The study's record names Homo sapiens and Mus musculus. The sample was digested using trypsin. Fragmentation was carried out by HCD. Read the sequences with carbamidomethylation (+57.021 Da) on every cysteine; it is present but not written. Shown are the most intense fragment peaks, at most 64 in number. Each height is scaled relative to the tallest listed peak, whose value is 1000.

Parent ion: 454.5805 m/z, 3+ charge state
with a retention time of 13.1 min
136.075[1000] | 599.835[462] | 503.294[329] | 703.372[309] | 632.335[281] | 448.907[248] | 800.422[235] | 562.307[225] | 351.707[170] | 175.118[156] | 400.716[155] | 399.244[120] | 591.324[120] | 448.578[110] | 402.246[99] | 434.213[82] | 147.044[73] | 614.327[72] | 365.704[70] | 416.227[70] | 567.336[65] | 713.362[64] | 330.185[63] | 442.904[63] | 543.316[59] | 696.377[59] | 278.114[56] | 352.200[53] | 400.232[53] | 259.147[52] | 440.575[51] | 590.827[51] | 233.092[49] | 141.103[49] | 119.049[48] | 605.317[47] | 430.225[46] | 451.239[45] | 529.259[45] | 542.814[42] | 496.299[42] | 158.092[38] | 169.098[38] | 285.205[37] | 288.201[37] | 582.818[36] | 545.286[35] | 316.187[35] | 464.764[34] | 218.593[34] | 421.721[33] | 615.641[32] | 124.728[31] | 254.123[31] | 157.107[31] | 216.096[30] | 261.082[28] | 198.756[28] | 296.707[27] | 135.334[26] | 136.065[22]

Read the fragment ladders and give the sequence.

With a charge of 3+, the precursor at m/z 454.5805 amounts to 1360.720 Da as a neutral molecule.

Reading from the C-terminal end, the y series starts at water plus a proton (19.018):
y1 175.118: +156.100 = R
y2 288.201: +113.083 = L/I
y3 402.246: +114.045 = N
y4 503.294: +101.048 = T
y5 632.335: +129.041 = E
y6 703.372: +71.037 = A
y7 800.422: +97.050 = P
Gap from the last y ion to MH+: 561.30 = a gap (residues unknown)

The b series is read from the N-terminus and starts from a proton (1.007):
b2 278.114: +277.107 = a gap that may be N + Y (this step gives no order)
b3 434.213: +156.099 = R
b4 562.307: +128.094 = K

Result: (277.107 Da)RKPAETNLR, incomplete where a mass is shown. Any L could be I.

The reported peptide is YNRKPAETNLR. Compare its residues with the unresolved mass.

- YN: calculated 277.106, observed 277.107
The peptide's calculated mass is 1360.721 Da.

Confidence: 99%
Matched peaks: y1 +R (175.118) | y2 +L (288.201) | y3 +N (402.246) | y4 +T (503.294) | y5 +E (632.335) | y6 +A (703.372) | y7 +P (800.422) | y7++ (400.716) | y8++ +K (464.764) | y9++ +R (542.814) | y10++ +N (599.835) | b2 +YN (278.114) | b3 +R (434.213) | b4 +K (562.307) | b5++ +P (330.185) | b6++ +A (365.704) | b7++ +E (430.225) | y1-H2O (157.107) | y1-NH3 (158.092) | y5-H2O (614.327) | y10-H2O++ (590.827) | y10-NH3++ (591.324) | b4-NH3 (545.286) | b9-NH3++ (529.259) | parent-H2O+++ (448.578) | parent-NH3+++ (448.907) | int(PA-CO) (141.103) | int(PA) (169.098) | int(TN) (216.096) | int(RK) (285.205) | int(NRK) (399.244) | int(NRKP) (496.299) | imm Y (136.075)